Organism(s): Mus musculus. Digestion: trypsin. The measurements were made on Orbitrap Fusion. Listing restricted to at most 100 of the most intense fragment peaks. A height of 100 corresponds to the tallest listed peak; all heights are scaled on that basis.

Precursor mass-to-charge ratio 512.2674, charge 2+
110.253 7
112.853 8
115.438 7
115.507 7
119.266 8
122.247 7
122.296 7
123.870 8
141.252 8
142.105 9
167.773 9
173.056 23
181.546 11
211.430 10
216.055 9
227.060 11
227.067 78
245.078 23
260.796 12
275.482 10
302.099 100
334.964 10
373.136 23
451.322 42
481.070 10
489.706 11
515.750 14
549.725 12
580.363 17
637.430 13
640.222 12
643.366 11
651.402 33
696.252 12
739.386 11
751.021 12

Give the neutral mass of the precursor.
1022.520 Da. Working: subtract the proton mass 1.00728 from the m/z, then multiply by 2.

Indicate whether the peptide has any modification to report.
Yes: acetylation on the N-terminus and a TMTpro tag on K7.

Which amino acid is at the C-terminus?
It is lysine (K).

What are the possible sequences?
  [+42.0106]-SDGAAEK[+304.2071] (firm, 99%)

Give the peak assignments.
173.056 internal DG | 227.067 b2-H2O | 245.078 b2 | 302.099 b3 | 373.136 b4 | 451.322 y1 | 580.363 y2 | 651.402 y3

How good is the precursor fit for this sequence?
We calculate m/z 512.2675, so the error is -0.2 ppm.

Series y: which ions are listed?
y1, y2 and y3.

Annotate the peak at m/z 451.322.
m/z 451.322 = y1; the last residue (K), charge 1+.